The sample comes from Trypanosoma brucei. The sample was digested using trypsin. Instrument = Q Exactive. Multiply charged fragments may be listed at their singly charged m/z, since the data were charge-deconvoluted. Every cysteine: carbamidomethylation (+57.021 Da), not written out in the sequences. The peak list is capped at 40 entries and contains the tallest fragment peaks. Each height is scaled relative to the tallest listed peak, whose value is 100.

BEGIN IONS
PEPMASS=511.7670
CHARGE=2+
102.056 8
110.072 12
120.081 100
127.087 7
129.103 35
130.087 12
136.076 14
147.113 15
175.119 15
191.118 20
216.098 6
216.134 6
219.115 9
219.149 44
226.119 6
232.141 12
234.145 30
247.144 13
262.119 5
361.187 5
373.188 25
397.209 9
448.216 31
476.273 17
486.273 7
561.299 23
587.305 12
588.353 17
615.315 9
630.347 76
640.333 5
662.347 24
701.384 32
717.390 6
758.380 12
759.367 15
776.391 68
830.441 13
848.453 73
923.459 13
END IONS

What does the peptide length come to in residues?
9 residues long.

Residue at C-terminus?
The residue is arginine (R).

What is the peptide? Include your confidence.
{"VFNTISEGR": 0.99}

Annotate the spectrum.
102.056 -> immonium E | 120.081 -> immonium F | 175.119 -> y1 | 216.098 -> y4-NH3++ | 219.149 -> a2 | 232.141 -> y2 | 247.144 -> b2 | 262.119 -> internal-FN | 361.187 -> b3 | 448.216 -> y4 | 561.299 -> y5 | 662.347 -> b6 | 758.380 -> y7-H2O | 759.367 -> y7-NH3 | 776.391 -> y7 | 923.459 -> y8

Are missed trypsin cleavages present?
No.

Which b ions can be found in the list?
b2, b3 and b6.

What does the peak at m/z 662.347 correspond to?
That peak, m/z 662.347, is b6: the first 6 residues (VFNTIS), charge 1+.

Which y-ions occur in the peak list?
y1, y2, y4, y5, y7 and y8.